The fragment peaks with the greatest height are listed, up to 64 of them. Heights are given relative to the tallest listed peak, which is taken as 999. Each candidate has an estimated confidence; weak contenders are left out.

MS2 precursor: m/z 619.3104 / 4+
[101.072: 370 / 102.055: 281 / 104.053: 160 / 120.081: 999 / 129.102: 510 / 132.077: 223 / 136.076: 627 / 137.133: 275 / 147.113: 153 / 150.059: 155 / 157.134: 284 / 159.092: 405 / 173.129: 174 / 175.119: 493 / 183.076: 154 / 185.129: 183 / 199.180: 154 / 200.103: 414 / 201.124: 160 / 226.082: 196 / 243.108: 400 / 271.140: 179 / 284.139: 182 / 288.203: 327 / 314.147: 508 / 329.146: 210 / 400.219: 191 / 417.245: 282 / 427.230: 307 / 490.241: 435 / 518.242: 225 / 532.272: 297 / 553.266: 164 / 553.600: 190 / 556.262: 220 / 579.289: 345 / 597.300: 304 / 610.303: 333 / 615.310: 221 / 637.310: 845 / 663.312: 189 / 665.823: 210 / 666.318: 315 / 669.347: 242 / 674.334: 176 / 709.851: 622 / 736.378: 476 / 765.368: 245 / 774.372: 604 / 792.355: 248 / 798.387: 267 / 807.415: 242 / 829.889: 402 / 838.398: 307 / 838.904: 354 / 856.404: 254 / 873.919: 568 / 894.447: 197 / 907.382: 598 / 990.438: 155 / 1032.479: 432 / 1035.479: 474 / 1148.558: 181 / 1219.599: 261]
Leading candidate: NQALTSLAQEAQALKDEMDELR 99%
PTMs: none
Formula: C102H172N30O39S
Monoisotopic mass: 2473.2119 Da
Precursor error: +0.3 ppm
Backbone bonds with an ion: 19 of 21
Neutral mass: 2473.212 Da
What each peak is:
* 101.072 = imm Q
* 102.055 = imm E
* 104.053 = imm M
* 157.134 = int. AL-CO
* 173.129 = int. SL-CO
* 175.119 = y(1)
* 185.129 = int. AL
* 200.103 = int. QA
* 201.124 = int. SL
* 226.082 = b(2)-NH3
* 243.108 = b(2)
* 271.140 = int. AQA
* 288.203 = y(2)
* 314.147 = b(3)
* 329.146 = int. AQE
* 400.219 = y(3)-NH3
* 417.245 = y(3)
* 427.230 = b(4)
* 518.242 = y(8) 2+
* 532.272 = y(4)
* 597.300 = b(6)-H2O
* 610.303 = y(10) 2+
* 615.310 = b(6)
* 663.312 = y(5)
* 665.823 = y(11)-NH3 2+
* 674.334 = y(11) 2+
* 709.851 = y(12) 2+
* 765.368 = y(13)-H2O 2+
* 774.372 = y(13) 2+
* 792.355 = y(6)
* 829.889 = y(14)-NH3 2+
* 838.398 = y(14) 2+
* 838.904 = y(14) 2+ isotope
* 873.919 = y(15) 2+
* 907.382 = y(7)
* 1035.479 = y(8)
* 1148.558 = y(9)
* 1219.599 = y(10)

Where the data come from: The sample is from Homo sapiens. Triton X-100/TBS protein extraction, ProteoMiner low-abundance protein enrichment, tryptic digestion, peptide fractionation; LC-MS/MS on Q Exactive HF with PRM verification. Proteolysis was carried out with trypsin. Precursor fragmentation: HCD.